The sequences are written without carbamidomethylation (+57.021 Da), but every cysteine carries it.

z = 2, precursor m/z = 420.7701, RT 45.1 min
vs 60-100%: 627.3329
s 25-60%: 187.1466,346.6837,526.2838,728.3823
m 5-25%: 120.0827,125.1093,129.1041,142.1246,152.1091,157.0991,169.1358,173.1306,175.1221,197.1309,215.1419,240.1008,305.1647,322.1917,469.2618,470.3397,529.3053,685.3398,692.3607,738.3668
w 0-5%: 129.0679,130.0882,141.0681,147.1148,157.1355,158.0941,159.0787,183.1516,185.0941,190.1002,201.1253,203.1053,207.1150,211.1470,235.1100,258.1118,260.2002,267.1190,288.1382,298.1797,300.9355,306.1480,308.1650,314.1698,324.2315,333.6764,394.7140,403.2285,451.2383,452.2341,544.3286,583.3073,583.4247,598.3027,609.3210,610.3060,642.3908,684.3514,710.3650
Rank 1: EQIPLLK (0.90)
Modifications: none; Elemental formula: C39H69N9O11; Bonds covered: 4 of 6; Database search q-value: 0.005; Protein match: Ribonuclease HIII (rnhC, A0AAW9K1T3); Location: 125-131; Taxon: Carnobacterium maltaromaticum
Fragment matches: 129.1041 -> y1-H2O, 130.0882 -> y1-NH3, 147.1148 -> y1, 240.1008 -> b2-H2O, 258.1118 -> b2, 260.2002 -> y2, 470.3397 -> y4, 583.4247 -> y5
Likely also present: LTTGFFR (2+, m/z 421.24): 175.1221 -> y1, 215.1419 -> b2, 322.1917 -> y2, 469.2618 -> y3, 526.2838 -> y4, 627.3329 -> y5, 728.3823 -> y6

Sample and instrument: Conditions of this sample: material: bacterial cells; medium: meat simulation medium; time: exponential growth phase. Enzyme: trypsin. Instrument: Q Exactive HF-X, HCD.